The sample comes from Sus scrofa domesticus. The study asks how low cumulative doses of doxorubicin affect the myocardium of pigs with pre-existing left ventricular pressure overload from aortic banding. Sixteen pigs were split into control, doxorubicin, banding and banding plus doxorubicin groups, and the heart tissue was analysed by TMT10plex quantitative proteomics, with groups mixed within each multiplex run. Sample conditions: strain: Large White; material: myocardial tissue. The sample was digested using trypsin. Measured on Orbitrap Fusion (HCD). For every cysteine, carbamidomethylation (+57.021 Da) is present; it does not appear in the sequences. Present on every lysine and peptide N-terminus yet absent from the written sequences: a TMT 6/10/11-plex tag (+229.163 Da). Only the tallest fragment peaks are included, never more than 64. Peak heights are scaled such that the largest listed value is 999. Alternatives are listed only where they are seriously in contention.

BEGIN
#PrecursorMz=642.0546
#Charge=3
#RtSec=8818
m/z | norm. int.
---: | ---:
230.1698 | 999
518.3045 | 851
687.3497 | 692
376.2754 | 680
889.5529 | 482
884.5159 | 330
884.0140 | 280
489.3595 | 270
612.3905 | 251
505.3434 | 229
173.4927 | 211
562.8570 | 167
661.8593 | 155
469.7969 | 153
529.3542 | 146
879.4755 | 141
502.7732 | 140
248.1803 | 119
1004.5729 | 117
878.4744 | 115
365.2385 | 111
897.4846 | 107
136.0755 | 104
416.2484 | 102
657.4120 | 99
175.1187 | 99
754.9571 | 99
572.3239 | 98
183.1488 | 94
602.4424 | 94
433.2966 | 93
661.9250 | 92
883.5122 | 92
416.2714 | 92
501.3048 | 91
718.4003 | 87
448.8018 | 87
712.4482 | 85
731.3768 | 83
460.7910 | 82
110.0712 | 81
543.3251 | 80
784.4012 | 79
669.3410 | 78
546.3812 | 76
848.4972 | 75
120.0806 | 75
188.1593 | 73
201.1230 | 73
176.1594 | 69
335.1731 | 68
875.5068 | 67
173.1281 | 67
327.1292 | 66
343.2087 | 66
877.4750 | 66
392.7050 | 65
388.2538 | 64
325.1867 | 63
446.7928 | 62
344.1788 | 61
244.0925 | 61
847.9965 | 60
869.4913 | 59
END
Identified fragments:
376.28	y1 +K
489.36	y2 +L
602.44	y3 +I
889.55	y6 +GTE
1004.57	y7 +N(deam)
754.96	y9++ +FK
416.25	b1 +W
460.79	b3++ +FK
518.30	b4++ +N(deam)
661.86	b7++ +GTE
718.40	b8++ +I
388.25	a1
344.18	internal TEI
120.08	imm F
230.17	whole tag
Peptide call: WFKN(deam)GTEILK, 0.99
Precursor error: -1.0 ppm; Matched intensity: 42%; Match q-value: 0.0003; Observed mass: 1923.142 Da; Residues the ladder does not order: F2-K3, G5-E7